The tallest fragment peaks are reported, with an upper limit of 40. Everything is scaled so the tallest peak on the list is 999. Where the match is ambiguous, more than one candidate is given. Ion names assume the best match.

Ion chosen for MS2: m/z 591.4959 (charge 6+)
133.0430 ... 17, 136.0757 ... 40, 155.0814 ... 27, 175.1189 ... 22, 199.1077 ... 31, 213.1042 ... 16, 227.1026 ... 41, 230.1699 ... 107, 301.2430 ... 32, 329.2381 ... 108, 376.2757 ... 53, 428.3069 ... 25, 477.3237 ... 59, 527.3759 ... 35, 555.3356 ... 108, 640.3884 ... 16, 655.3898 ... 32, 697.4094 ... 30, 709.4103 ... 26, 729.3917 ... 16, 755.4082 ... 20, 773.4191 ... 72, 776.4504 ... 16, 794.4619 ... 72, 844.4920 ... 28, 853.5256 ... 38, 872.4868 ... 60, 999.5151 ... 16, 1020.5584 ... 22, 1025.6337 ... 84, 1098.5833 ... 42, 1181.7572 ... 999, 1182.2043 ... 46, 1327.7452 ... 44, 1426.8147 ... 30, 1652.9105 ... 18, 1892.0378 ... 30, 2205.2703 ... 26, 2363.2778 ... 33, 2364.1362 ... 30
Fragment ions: 133.04 imm. C(cam) | 136.08 imm. Y | 230.17 cleaved tag | 301.24 a1 | 329.24 b1 | 376.28 y1 | 477.32 y2 | 555.34 b3 | 640.39 y3 | 697.41 y4 | 709.41 b5 | 773.42 internal PGC(cam)TK(tmt) | 776.45 y5-H2O | 794.46 y5 | 872.49 internal PGC(cam)TK(tmt)V | 1020.56 y7 | 1327.75 b8 | 1426.81 b9 | 1652.91 b11 | 1892.04 y13
First choice: (tmt)-VPEPGC(cam)TK(tmt)VPEPGC(cam)TK(tmt)VPEPGYTK(tmt)
Estimated confidence: 0.99
Chemical formula: C147[13C]16H263N33[15N]4O45S2
Monoisotopic mass: 3542.9288 Da
Precursor mass error: +0.8 ppm
Explained intensity: 37%
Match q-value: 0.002
From protein: Small proline-rich protein 3 (SPRR3, Q9UBC9)
Position in protein: 85-108
Order not fixed by the main ion series: P2-E3, P4-G5, C6-K8, P10-E11, P12-V17, P18-E19

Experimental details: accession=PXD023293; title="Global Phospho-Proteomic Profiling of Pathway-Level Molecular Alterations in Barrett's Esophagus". Biological source: Homo sapiens. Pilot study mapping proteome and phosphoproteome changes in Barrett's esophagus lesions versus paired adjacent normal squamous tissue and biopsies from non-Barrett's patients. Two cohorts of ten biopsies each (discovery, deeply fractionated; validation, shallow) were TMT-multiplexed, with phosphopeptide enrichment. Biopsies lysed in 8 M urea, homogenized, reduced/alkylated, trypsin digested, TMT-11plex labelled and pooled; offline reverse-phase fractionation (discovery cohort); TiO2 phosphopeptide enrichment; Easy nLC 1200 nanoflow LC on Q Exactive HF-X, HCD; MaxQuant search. Recorded for this sample: material: esophageal biopsy; multiplexed: Barrett's esophagus, paired adjacent normal and non-Barrett's control biopsies. Protease used: trypsin. Data were collected on Q Exactive HF-X. Multiply charged fragments may be listed at their singly charged m/z, since the data were charge-deconvoluted.